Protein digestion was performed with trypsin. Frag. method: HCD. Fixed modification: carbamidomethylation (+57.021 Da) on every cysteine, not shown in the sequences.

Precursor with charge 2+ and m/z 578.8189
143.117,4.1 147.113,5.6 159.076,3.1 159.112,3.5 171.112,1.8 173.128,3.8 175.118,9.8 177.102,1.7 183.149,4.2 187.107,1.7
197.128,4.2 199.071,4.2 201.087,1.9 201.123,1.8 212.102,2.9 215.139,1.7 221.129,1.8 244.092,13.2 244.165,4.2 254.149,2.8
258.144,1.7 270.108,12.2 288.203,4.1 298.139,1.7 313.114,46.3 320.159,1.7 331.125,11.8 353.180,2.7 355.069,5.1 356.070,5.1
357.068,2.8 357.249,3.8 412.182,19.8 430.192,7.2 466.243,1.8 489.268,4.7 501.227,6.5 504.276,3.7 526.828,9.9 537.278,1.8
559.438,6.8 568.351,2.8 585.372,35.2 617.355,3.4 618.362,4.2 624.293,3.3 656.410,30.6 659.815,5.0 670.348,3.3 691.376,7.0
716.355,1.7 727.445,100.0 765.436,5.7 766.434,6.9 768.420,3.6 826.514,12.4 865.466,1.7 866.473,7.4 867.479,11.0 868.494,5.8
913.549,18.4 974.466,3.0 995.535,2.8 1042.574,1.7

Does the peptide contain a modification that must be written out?
Yes. Modification(s): carbamylation on the N-terminus.

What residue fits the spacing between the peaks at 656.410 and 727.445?
gap=71.035; residue=alanine (A); residue mass=71.037

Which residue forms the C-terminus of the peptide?
Residue: arginine (R).

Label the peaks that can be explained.
y7	727.445
b3-H2O	313.114
y5	585.372
y6	656.410
b4-H2O	412.182
y9	913.549
b2	244.092
y8	826.514
b3	331.125
y1	175.118
b4	430.192
b5	501.227
IT-H2O internal	197.128
VA-CO internal	143.117
TV-CO internal	173.128
SV-CO internal	159.112
y5-NH3	568.351
TV internal	201.123
VA internal	171.112
IT internal	215.139
SVA internal	258.144
SV internal	187.107

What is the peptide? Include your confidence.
{"[Carbamyl]-AESVAAPITVR": "secure"}

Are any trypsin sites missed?
Missed cleavages: none.

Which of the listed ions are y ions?
y1, y5, y6, y7, y8 and y9.

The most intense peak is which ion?
m/z 727.445 represents y7, namely the last 7 residues (AAPITVR), charge 1+.